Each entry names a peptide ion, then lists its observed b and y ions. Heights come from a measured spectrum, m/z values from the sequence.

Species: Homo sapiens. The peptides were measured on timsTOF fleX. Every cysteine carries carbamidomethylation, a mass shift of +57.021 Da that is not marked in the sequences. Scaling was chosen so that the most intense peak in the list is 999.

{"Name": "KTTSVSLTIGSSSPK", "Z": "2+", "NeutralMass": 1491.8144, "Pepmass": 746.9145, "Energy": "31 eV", "mass_to_charge": [562.283,675.367,776.415,976.531,1075.599,1162.631], "relInt": [545,618,763,999,763,418], "annotation": ["y6","y7","y8","y10","y11","y12"]}

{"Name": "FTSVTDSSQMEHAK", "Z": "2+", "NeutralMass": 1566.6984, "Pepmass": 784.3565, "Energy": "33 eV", "mass_to_charge": [435.224,484.251,615.292,743.350,830.383,917.415,1032.442,1084.462,1133.489,1232.558,1319.590], "relInt": [526,891,810,797,607,162,338,999,257,932,837], "annotation": ["b4","y4","y5","y6","y7","y8","y9","b10","y10","y11","y12"]}

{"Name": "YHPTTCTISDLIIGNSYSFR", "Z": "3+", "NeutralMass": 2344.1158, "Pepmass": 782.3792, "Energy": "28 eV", "mass_to_charge": [301.130,472.235,528.777,531.240,572.283,585.319,588.753,645.295,659.315,701.837,758.379,773.358,786.890,830.379,887.427,923.954,943.463,974.440,1056.547,1086.009,1176.499,1289.583,1402.667], "relInt": [282,430,507,538,307,451,589,979,435,999,348,205,266,481,676,292,420,174,108,333,359,220,92], "annotation": ["b2","y8^2","y9^2","b9^2","y4","y10^2","b10^2","b11^2","y5","b12^2","b13^2","y6","b14^2","y7","b16^2","y16^2","y8","b8","y9","b19^2","b10","b11","b12"]}

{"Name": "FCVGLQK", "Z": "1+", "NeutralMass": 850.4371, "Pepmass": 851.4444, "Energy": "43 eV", "mass_to_charge": [308.106,388.255,407.175,445.277,464.196,544.345,577.280,704.376,705.339], "relInt": [807,659,185,710,703,999,740,281,540], "annotation": ["b2","y3","b3","y4","b4","y5","b5","y6","b6"]}

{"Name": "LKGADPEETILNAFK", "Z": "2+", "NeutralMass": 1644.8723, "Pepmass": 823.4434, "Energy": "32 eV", "mass_to_charge": [370.245,485.272,592.345,705.429,840.410,935.520,941.457,1161.615,1404.701], "relInt": [341,999,526,227,191,305,114,377,323], "annotation": ["b4","b5","y5","y6","b8","y8","b9","y10","y13"]}

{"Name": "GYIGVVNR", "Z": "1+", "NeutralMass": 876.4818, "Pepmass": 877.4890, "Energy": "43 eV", "mass_to_charge": [334.176,391.198,487.299,490.266,544.320], "relInt": [786,999,221,393,483], "annotation": ["b3","b4","y4","b5","y5"]}

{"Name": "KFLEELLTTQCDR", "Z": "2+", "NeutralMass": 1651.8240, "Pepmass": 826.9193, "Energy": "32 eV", "mass_to_charge": [450.177,518.297,578.235,679.283,760.424,780.331,873.508,893.415,1006.499,1075.603,1135.541,1264.584,1377.668], "relInt": [999,119,727,760,98,239,771,261,98,337,521,478,640], "annotation": ["y3","b4","y4","y5","b6","y6","b7","y7","y8","b9","y9","y10","y11"]}

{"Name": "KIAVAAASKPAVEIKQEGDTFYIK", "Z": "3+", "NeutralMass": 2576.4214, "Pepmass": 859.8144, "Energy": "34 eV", "mass_to_charge": [242.186,313.223,483.329,554.348,625.403,671.356,671.376,739.459,786.403,843.425,868.009,933.504,1012.539,1048.057,1083.576,1100.526,1133.110,1159.623,1168.628,1216.165,1225.171], "relInt": [343,574,835,365,201,492,418,999,395,418,552,470,515,738,544,268,224,708,671,261,492], "annotation": ["b2","b3","b5","b12^2","b7","y11^2","y5","b15^2","y6","y7","b17^2","y16^2","y18^2","y19^2","y20^2","y9","y21^2","b22^2","y22^2","b23^2","y23^2"]}

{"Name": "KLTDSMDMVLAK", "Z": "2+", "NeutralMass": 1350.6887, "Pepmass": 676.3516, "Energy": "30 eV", "mass_to_charge": [430.302,458.261,561.343,676.333,676.370,791.360,894.442,922.401,1009.469,1021.469,1110.517,1134.553,1205.590], "relInt": [695,695,597,771,999,119,489,445,423,923,271,630,423], "annotation": ["y4","b4","y5","b6","y6","b7","y8","b8","y9","b9","y10","b10","b11"]}